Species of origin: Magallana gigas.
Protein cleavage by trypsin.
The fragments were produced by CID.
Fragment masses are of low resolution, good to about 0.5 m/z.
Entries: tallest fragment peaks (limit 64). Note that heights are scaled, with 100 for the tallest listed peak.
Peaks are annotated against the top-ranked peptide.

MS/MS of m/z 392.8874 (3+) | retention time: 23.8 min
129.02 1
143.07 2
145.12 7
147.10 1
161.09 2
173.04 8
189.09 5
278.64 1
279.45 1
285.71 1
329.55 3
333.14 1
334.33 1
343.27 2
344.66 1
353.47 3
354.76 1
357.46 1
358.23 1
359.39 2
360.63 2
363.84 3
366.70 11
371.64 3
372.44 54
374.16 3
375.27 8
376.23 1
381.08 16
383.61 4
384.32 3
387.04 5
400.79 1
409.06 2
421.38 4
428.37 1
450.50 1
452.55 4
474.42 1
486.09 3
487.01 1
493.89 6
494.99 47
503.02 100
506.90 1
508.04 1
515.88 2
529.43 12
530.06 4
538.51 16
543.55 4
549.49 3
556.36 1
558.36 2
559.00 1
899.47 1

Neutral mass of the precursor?
It comes to 1175.640 Da, via (m/z − 1.00728) × 3.

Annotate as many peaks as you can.
452.55 = y8^2+ | 503.02 = y9^2+ | 538.51 = y10^2+ | 173.04 = b2 | 493.89 = y9-18^2+ | 529.43 = y10-18^2+ | 145.12 = a2 | 387.04 = precursor-18^3+

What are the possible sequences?
TATSKVDDVIK [99%]

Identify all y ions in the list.
y8, y9 and y10.

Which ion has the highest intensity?
Peak at m/z 503.02, assigned y9^2+: the last 9 residues (TSKVDDVIK), charge 2+.

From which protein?
CutA-like protein (CGI_10012900, K1PHI7), residues 1167 to 1177 (not unique: other genes encoding it, 6).